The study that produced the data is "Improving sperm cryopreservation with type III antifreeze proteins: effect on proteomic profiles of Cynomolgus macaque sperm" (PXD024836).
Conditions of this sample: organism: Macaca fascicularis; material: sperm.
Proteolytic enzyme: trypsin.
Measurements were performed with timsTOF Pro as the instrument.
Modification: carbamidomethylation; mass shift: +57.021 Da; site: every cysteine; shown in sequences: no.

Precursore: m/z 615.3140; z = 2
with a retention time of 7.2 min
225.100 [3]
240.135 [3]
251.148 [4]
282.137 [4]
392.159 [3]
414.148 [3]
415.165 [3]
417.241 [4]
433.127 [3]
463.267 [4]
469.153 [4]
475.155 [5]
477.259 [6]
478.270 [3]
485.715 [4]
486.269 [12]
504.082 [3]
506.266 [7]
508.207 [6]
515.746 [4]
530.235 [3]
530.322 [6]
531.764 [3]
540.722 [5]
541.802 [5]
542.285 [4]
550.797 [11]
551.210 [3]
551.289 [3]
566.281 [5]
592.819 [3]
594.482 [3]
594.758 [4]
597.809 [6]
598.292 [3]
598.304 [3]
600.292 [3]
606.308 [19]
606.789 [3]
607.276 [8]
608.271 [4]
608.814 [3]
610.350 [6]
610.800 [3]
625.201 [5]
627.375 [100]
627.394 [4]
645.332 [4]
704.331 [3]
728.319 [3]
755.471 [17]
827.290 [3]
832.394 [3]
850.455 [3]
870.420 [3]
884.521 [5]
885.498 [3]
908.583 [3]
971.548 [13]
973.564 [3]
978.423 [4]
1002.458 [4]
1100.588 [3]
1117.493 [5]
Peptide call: EESEKPLIER
Probability correct: 0.99
Chemical formula: C52H88N14O20 | Precursor mass error: -13.4 ppm | Backbone bonds with an ion: 7 of 9 | Precursor neutral mass: 1228.613 Da | Order not fixed by the main ion series: I8-R10
Peak annotations:
225.100 [3] unassigned
240.135 [3] unassigned
251.148 [4] unassigned
282.137 [4] unassigned
392.159 [3] unassigned
414.148 [3] unassigned
415.165 [3] unassigned
417.241 [4] y3
433.127 [3] unassigned
463.267 [4] unassigned
469.153 [4] unassigned
475.155 [5] b4
477.259 [6] unassigned
478.270 [3] unassigned
485.715 [4] unassigned
486.269 [12] y8²⁺
504.082 [3] unassigned
506.266 [7] unassigned
508.207 [6] unassigned
515.746 [4] unassigned
530.235 [3] unassigned
530.322 [6] y4
531.764 [3] unassigned
540.722 [5] unassigned
541.802 [5] y9-H2O²⁺
542.285 [4] y9-NH3²⁺
550.797 [11] y9²⁺
551.210 [3] unassigned
551.289 [3] unassigned
566.281 [5] unassigned
592.819 [3] unassigned
594.482 [3] unassigned
594.758 [4] unassigned
597.809 [6] unassigned
598.292 [3] unassigned
598.304 [3] unassigned
600.292 [3] unassigned
606.308 [19] precursor-H2O²⁺
606.789 [3] unassigned
607.276 [8] unassigned
608.271 [4] unassigned
608.814 [3] unassigned
610.350 [6] y5-NH3
610.800 [3] unassigned
625.201 [5] unassigned
627.375 [100] y5
627.394 [4] unassigned
645.332 [4] unassigned
704.331 [3] unassigned
728.319 [3] unassigned
755.471 [17] y6
827.290 [3] unassigned
832.394 [3] unassigned
850.455 [3] unassigned
870.420 [3] unassigned
884.521 [5] y7
885.498 [3] unassigned
908.583 [3] unassigned
971.548 [13] y8
973.564 [3] unassigned
978.423 [4] unassigned
1002.458 [4] unassigned
1100.588 [3] y9
1117.493 [5] unassigned